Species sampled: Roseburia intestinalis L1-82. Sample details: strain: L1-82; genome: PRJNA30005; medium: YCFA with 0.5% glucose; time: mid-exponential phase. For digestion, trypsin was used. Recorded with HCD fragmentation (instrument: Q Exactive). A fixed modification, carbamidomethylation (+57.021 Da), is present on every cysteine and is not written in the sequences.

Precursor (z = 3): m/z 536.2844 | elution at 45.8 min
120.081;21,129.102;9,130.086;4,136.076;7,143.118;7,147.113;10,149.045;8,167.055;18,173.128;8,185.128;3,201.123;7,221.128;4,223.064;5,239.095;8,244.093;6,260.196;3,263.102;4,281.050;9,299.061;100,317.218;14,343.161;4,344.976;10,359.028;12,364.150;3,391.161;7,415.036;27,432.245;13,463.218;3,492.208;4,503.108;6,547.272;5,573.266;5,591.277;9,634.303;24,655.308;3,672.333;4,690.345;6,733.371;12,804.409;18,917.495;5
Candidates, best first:
  VTFDQVLAVSDN(deam)GIK | 0.99
Mods: deamidation on N12
Chemical formula: C71H115N17O25
Calculated mass: 1605.8250 Da
Matched intensity: 46%
Bond coverage: 12 of 14
Source protein: Large ribosomal subunit protein bL21 (rplU, C7G7S9)
Measured neutral mass: 1605.831 Da
Assignments: imm F 120.081 | y1-H2O 129.102 | y1-NH3 130.086 | y1 147.113 | a2 173.128 | b2 201.123 | y2 260.196 | y3 317.218 | internal DQV 343.161 | internal TFD 364.150 | internal FDQ 391.161 | y4 432.245 | b4 463.218 | internal TFDQ 492.208 | y5 547.272 | b5-H2O 573.266 | b5 591.277 | y6 634.303 | b6-H2O 672.333 | b6 690.345 | y7 733.371 | y8 804.409 | y9 917.495